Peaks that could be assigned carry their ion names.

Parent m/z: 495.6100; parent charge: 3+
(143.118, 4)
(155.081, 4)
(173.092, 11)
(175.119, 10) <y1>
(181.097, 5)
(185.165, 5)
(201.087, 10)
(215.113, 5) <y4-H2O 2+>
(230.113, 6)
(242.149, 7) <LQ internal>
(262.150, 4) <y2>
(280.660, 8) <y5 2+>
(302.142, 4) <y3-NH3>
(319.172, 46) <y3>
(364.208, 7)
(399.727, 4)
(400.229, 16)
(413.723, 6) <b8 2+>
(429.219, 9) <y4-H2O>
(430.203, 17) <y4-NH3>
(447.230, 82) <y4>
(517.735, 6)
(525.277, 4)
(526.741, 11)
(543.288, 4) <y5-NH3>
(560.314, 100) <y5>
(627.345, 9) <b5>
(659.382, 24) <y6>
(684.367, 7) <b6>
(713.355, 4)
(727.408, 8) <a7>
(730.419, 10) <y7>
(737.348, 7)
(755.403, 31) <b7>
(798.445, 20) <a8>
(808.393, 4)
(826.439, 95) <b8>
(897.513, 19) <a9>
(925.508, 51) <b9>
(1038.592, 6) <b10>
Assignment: LERVEGAAVLQGSR
Confidence in the match: 0.99
PTMs: none | Calculated mass: 1483.8107 Da | Precursor error: -1.7 ppm | Backbone bonds with an ion: 9 of 13 | Protein: tRNA (adenine(37)-N6)-methyltransferase (TRMO, Q9BU70) | Location: 289-302 | Species: Homo sapiens

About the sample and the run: organism=Homo sapiens. The protease here was trypsin. Dissociation method: HCD.